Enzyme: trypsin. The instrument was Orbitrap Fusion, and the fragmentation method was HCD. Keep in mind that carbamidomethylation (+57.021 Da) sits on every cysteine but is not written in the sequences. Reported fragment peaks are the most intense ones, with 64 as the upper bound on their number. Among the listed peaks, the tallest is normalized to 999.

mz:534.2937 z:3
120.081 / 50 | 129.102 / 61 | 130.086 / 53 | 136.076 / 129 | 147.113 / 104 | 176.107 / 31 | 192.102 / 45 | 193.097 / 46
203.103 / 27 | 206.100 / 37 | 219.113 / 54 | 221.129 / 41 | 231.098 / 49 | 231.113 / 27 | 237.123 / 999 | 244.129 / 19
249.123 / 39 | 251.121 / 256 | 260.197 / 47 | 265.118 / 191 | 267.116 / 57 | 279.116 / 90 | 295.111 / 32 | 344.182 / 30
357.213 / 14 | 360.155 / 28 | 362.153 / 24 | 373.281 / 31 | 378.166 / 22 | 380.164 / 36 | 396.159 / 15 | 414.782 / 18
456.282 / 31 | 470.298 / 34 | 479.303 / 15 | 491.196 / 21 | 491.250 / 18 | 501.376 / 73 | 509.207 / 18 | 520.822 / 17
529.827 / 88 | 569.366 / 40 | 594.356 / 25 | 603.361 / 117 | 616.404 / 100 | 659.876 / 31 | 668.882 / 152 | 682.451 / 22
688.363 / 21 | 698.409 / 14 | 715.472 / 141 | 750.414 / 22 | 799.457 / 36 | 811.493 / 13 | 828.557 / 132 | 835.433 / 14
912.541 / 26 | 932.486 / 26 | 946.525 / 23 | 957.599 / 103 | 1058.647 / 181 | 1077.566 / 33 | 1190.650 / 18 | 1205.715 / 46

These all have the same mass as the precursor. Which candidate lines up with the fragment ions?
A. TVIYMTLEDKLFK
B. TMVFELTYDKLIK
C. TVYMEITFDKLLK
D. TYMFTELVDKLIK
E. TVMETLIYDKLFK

Which one? D, TYMFTELVDKLIK. In terms of matched b and y ions, the counts are 2 for A, 6 for B, 6 for C, 18 for D and 2 for E.

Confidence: 99%
Fragment annotation: {"a2": 237.123, "int(MF-CO)": 251.121, "b2": 265.118, "y9": 1058.647, "y11^2+": 668.882, "y6": 715.472, "y7": 828.557, "Imm-Y": 136.076, "y10^2+": 603.361, "y1": 147.113, "y8": 957.599, "y5": 616.404, "int(MF)": 279.116, "y9^2+": 529.827, "y4": 501.376, "y1-H2O": 129.102, "int(YM-CO)": 267.116, "y1-NH3": 130.086, "Imm-F": 120.081, "int(TE)": 231.098, "y2": 260.197, "y10": 1205.715, "int(FT-CO)": 221.129, "int(FT)": 249.123, "int(MFT)": 380.164, "y8-H2O^2+": 470.298, "int(YM)": 295.111, "y3": 373.281, "y11-H2O^2+": 659.876, "int(LVDK)": 456.282, "int(TEL)": 344.182, "int(FTE-H2O)": 360.155, "int(FT-H2O)": 231.113, "int(TE-CO)": 203.103, "y10-H2O^2+": 594.356, "int(MFT-H2O)": 362.153, "int(FTE)": 378.166, "y12^2+": 750.414, "int(DK)": 244.129, "y7^2+": 414.782, "int(FTEL)": 491.250, "int(MFTE)": 509.207, "y9-H2O^2+": 520.822, "y8^2+": 479.303, "b3": 396.159, "int(DKL)": 357.213}